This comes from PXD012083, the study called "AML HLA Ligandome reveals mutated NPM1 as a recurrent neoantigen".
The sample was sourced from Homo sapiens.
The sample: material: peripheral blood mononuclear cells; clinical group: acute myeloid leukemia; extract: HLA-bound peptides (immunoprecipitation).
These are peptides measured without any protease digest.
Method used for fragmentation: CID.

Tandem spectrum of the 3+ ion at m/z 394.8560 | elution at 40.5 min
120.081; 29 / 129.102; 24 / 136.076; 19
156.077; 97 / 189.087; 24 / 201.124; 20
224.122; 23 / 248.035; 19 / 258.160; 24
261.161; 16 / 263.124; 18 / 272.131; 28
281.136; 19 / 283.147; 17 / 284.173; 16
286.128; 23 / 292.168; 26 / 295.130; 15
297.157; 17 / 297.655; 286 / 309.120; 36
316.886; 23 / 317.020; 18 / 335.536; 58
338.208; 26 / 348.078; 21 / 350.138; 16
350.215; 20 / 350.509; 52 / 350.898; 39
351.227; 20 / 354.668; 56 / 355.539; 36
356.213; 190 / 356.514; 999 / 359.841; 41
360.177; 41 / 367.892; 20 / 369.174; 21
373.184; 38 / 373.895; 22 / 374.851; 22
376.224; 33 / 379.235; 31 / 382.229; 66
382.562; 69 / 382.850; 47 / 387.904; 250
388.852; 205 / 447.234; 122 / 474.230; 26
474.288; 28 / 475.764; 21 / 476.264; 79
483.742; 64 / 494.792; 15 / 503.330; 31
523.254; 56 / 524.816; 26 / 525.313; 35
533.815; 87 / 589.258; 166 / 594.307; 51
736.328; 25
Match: DTRSEFYKH (high)
Mods: none; Formula: C52H75N15O17; Calculated mass: 1181.5465 Da; Backbone bonds with an ion: 7 of 8; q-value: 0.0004; Protein: Actin-related protein 2 (ACTR2, P61160); Taxon: Homo sapiens; Observed mass: 1181.546 Da
Peak identities:
m/z 120.08: imm(F)
m/z 136.08: imm(Y)
m/z 156.08: y1
m/z 189.09: a2
m/z 224.12: y3(2+)
m/z 284.17: y2
m/z 286.13: b5-18(2+)
m/z 295.13: b5(2+)
m/z 297.66: y4(2+)
m/z 356.51: y8(3+)
m/z 373.18: b3
m/z 388.85: p-18(3+)
m/z 447.23: y3
m/z 474.23: int(TRSE)
m/z 483.74: y7(2+)
m/z 589.26: b5
m/z 594.31: y4
m/z 736.33: b6